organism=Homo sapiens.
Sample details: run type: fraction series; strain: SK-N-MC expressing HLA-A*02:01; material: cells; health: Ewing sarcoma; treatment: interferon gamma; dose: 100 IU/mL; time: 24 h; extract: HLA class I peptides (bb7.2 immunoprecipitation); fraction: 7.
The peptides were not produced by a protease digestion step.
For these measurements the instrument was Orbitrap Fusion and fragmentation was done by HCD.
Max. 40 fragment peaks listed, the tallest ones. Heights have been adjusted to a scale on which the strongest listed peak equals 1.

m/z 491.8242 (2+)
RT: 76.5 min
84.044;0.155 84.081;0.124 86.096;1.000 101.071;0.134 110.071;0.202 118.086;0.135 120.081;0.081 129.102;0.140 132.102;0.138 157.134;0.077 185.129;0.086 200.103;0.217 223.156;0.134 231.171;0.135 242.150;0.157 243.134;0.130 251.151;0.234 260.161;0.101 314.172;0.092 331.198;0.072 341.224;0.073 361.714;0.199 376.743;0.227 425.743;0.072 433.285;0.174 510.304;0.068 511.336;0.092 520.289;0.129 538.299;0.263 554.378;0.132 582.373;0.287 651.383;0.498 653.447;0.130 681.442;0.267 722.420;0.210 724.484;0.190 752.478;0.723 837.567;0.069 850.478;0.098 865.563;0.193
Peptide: RLLQAVALV (prob. 99%)
Formula: C45H83N13O11 | Cleavages seen: 5 of 8 | Organism: Homo sapiens
Peak labels: immonium Q-NH3 = 84.04, immonium L/I = 86.10, immonium Q = 101.07, y1 = 118.09, int(AL-CO) = 157.13, int(AL) = 185.13, int(QA) = 200.10, y2 = 231.17, int(LQ) = 242.15, b6(2+) = 341.22, b7(2+) = 376.74, b8(2+) = 433.29, b4 = 511.34, a5 = 554.38, b5 = 582.37, a6 = 653.45, b6 = 681.44, a7 = 724.48, b7 = 752.48, a8 = 837.57, b8 = 865.56
Likely co-fragmented peptide: HLSSLIAQL, charge 2, m/z 491.29; its peaks: y1 = 132.10, b2 = 251.15, y2 = 260.16, y3 = 331.20, b5 = 538.30, b6 = 651.38, b7 = 722.42, b8 = 850.48